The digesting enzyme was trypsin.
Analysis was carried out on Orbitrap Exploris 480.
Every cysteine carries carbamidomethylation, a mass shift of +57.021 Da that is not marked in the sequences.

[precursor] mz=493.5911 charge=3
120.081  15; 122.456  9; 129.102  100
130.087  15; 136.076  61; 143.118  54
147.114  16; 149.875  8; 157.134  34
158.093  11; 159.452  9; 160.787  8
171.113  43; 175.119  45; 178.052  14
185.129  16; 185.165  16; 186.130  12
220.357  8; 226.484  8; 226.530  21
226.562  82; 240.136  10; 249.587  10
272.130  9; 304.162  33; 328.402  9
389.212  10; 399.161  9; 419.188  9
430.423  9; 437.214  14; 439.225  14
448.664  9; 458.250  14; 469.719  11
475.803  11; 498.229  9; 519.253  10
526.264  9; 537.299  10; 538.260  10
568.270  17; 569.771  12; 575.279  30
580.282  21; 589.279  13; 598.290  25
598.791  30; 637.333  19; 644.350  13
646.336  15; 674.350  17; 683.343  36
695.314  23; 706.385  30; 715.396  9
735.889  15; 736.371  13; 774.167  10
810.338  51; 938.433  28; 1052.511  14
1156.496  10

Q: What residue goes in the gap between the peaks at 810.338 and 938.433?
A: The peaks are 128.095 apart, matching lysine (K) with residue mass 128.095.

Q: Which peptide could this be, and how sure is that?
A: LGLGSLKDDYQNR (confidence 99%)

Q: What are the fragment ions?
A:
136.076 Imm-Y
143.118 a2
158.093 y1-NH3
171.113 b2
175.119 y1
469.719 y7^2
526.264 y8^2
580.282 y4
589.279 y10-H2O^2
598.290 y10^2
598.791 y10^2 13C
683.343 y12^2
695.314 y5
810.338 y6
938.433 y7

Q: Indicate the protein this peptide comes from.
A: WD40 repeat-like protein (FOMPIDRAFT_1021700, S8EL72, Fomitopsis schrenkii), residues 38 to 50.

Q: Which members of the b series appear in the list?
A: b2.